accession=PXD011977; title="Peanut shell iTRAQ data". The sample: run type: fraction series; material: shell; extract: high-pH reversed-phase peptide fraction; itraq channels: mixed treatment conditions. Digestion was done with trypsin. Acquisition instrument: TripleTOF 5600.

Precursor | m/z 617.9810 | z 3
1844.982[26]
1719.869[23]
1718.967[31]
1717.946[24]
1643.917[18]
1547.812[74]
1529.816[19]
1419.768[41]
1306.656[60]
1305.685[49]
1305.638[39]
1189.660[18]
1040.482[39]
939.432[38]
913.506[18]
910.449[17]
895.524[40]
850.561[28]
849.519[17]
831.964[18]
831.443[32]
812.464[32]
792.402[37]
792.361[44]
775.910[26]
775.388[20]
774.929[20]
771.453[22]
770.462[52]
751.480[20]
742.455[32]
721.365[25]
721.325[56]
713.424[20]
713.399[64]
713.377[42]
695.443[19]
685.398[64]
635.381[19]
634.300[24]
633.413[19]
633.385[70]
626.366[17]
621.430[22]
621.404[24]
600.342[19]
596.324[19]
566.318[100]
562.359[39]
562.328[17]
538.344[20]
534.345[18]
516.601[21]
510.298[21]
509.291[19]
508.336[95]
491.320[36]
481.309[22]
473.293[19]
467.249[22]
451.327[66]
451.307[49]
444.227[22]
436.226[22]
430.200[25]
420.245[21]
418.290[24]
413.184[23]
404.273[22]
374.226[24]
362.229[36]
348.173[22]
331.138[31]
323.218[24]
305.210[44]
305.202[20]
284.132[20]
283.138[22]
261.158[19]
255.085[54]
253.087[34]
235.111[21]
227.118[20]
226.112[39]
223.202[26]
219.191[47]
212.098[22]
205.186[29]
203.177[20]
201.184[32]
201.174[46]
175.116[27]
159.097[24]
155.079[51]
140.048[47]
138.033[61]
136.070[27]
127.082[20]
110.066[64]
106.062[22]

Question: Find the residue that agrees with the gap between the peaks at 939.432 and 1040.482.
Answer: Gap 101.050: threonine (T), residue mass 101.048.

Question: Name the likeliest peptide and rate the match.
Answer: [iTRAQ8plex]-GFGFVTFASEQAMR
Confidence in the match: 99%

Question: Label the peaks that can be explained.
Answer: 175.116 is y1, 634.300 is y5, 721.325 is y6, 792.361 is y7, 939.432 is y8, 1040.482 is y9, 362.229 is b1, 566.318 is b3, 713.399 is b4, 812.464 is b5, 913.506 is b6, 481.309 is a2, 685.398 is a4, 305.210 is whole tag

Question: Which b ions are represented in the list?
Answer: b1, b3, b4, b5 and b6.

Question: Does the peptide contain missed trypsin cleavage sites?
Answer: Missed sites: 0.

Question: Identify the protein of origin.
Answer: RRM domain-containing protein (Ahy_B03g068103, A0A445A903), residues 50 to 63.

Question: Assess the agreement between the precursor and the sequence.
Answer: The error is -4.3 ppm, given a calculated m/z of 617.9837.